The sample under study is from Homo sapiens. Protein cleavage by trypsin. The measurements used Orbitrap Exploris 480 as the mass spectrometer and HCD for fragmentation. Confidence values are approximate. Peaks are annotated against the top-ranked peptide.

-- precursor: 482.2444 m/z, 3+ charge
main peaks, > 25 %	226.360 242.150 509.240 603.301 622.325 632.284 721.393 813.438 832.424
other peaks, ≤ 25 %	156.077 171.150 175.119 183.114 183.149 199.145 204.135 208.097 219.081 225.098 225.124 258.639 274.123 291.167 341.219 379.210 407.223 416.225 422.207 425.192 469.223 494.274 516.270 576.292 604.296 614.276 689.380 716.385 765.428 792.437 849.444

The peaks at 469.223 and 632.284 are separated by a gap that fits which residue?
The difference is 163.061, which corresponds to tyrosine (Y), residue mass 163.063.

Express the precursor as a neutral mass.
M = (m/z − 1.00728) × 3 = 1443.711 Da.

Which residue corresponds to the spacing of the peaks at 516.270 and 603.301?
A residue mass of 87.032, that of serine (S), matches the observed gap of 87.031.

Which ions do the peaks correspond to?
ion	m/z
y1	175.119
b2	225.098
y4++	258.639
y3	379.210
y7++	407.223
b4	469.223
y4	516.270
y5	603.301
a5	604.296
b5-H2O	614.276
b5	632.284
y6	716.385
y7	813.438

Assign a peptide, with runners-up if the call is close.
HSMLYPLSHGFR [0.99]

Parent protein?
UDP-N-acetylglucosamine--peptide N-acetylglucosaminyltransferase 110 kDa subunit (OGT, O15294), residues 509 to 520.

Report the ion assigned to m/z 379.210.
m/z 379.210 is identified as y3, representing the last 3 residues (GFR), charge 1+.